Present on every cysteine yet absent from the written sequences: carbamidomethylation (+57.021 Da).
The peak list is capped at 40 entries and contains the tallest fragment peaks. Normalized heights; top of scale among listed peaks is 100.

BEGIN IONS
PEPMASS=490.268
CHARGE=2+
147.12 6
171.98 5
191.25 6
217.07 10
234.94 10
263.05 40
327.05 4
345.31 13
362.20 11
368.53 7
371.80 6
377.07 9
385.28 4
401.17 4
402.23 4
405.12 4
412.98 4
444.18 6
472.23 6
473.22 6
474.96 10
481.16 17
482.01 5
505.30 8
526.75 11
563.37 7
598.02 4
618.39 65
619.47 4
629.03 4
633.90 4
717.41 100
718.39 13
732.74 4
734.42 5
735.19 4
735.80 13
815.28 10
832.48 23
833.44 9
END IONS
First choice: FDVLCVVK
Match confidence: near certain
Modified residues: only the fixed ones
Monoisotopic mass: 978.5208 Da
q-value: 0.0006
Source protein: DNA replication licensing factor MCM2 (MCM2, Q2R482)
Species: Oryza sativa
Annotated peaks:
147.12 y1
263.05 b2
345.31 y3
362.20 b3
481.16 parent-H2O^2+
505.30 y4
618.39 y5
619.47 y5 M+1
717.41 y6
718.39 y6 M+1
734.42 b6
832.48 y7
833.44 b7

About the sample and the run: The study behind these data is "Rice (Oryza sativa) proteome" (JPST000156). Biological source: Oryza sativa. Recorded for this sample: material: undifferentiated cultured cells; extract: tryptic digest. The peptides result from digestion with trypsin. What were the spectra measured on? LTQ Orbitrap. Fragment tolerance: 0.5 m/z.